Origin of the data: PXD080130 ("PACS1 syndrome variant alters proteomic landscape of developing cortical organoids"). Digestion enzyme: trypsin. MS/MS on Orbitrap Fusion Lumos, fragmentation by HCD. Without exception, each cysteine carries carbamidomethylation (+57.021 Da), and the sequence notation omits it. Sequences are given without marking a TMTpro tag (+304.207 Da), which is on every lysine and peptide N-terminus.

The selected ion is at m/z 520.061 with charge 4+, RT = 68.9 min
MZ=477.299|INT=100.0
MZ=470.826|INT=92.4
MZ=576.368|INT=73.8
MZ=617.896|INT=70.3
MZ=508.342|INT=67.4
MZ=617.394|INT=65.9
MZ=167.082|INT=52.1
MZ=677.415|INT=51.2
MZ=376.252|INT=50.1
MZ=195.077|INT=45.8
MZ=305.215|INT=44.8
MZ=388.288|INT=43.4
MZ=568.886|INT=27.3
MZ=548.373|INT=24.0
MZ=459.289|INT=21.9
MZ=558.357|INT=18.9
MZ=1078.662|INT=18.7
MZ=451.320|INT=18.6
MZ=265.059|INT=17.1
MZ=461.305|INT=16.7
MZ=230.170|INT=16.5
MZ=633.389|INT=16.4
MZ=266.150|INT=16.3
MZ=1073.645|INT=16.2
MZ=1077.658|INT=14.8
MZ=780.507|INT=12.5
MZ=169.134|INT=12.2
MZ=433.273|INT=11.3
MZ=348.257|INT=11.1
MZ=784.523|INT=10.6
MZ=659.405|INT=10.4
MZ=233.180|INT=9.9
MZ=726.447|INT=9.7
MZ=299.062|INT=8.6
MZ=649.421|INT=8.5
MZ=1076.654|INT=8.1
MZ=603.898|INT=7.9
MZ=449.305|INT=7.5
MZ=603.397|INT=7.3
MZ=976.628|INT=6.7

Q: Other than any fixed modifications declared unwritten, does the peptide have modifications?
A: Yes, this peptide carries phosphorylation on S6.

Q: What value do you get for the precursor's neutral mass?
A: First m/z − 1.00728, then × 4: 2076.215 Da.

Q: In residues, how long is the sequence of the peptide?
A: Residue count: 11.

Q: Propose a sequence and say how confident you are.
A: ATVTPS(ph)PVKGK
Chance of being right: 0.99

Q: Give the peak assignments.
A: internal PS(ph) 265.059, intact tag 305.215, a1 348.257, b1 376.252, a2 449.305, y1 451.320, b2-H2O 459.289, y3 2+ 470.826, b2 477.299, y2 508.342, a3 548.373, b3-H2O 558.357, y5 2+ 568.886, b3 576.368, y6-H3PO4 2+ 603.397, y6-H3PO4 2+ M+1 603.898, a4 649.421, b4-H2O 659.405, b4 677.415

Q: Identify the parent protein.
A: Nuclear ubiquitous casein and cyclin-dependent kinase substrate 1 (NUCKS1, Q9H1E3), residues 176 to 186.

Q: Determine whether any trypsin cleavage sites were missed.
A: 1 found, after K9.

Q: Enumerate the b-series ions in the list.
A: b1, b2, b3 and b4.